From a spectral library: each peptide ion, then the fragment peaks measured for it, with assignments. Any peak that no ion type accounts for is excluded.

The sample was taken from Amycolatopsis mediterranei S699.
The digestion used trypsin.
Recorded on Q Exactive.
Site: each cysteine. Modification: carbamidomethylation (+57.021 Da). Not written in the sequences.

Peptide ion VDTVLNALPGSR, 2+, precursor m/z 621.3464
86.097	315	immonium L/I
173.128	212	internal TV-CO
175.118	162	y1
183.113	37	internal TV-H2O
185.164	143	internal VL-CO
187.107	110	a2
201.123	152	internal TV
213.159	113	internal VL
215.102	260	b2
217.082	69	internal DT
228.134	31	internal LN
298.139	526	b3-H2O
299.172	65	internal LNA
316.150	507	b3
387.221	77	a4
397.208	201	b4-H2O
399.198	176	y4-NH3
415.220	82	b4
416.224	881	y4
429.233	97	internal DTVL
529.309	314	y5
600.345	346	y6
696.359	32	b7-NH3
697.364	36	y7-NH3
714.388	986	y7
810.438	72	y8-NH3
827.473	999	y8
926.540	118	y9
1142.616	36	y11
Conf.: 99%

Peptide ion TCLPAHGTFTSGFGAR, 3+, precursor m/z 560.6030
120.081	909	immonium F
175.119	519	y1
234.090	294	a2
262.085	999	b2
276.134	105	internal FGA
286.152	87	y3-NH3
306.155	237	internal PAH
375.170	82	b3
419.238	104	internal LPAH
450.244	101	y4
507.268	499	y5
569.275	901	y11++
587.270	100	b11++
594.297	750	y6
604.793	130	y12++
644.311	135	y13-H2O++
653.321	795	y13++
695.350	461	y7
700.856	116	y14-H2O++
709.862	528	y14++
842.412	415	y8
943.457	345	y9
982.465	86	y10-H2O
1000.483	996	y10
1208.586	142	y12
Conf.: 99%

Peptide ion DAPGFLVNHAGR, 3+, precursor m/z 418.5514
87.056	40	immonium N
88.040	54	a1
110.071	352	immonium H
120.081	621	immonium F
127.087	188	internal PG-CO
155.081	463	internal PG
158.092	57	y1-NH3
159.076	999	a2
175.119	272	y1
177.102	479	internal GF-CO
185.165	111	internal LV-CO
187.071	309	b2
205.097	305	internal GF
213.160	51	internal LV
220.622	222	y4++
232.140	173	y2
233.165	152	internal FL-CO
252.110	53	internal NH
261.159	60	internal FL
277.643	143	y5++
302.150	379	internal PGF
303.178	413	y3
318.181	218	internal GFL
318.664	57	y6-NH3++
327.177	183	y6++
356.529	567	y10+++
383.718	322	y7++
415.233	241	internal PGFL
440.236	387	y4
457.252	229	y8++
477.251	147	y9-NH3++
485.764	664	y9++
514.304	43	internal PGFLV
534.291	265	y10++
537.254	111	y5-NH3
554.280	758	y5
636.323	67	y6-NH3
653.347	719	y6
766.433	351	y7
913.493	129	y8
970.521	260	y9
Conf.: 99%

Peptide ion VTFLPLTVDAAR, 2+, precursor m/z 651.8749
120.081	391	immonium F
173.129	120	a2
175.119	95	y1
183.113	123	b2-H2O
201.123	132	b2
249.124	34	internal TF
317.192	41	y3
330.180	495	b3-H2O
348.193	53	b3
421.738	115	y8++
632.334	120	y6
745.419	46	y7
842.471	999	y8
955.554	96	y9
Conf.: 99%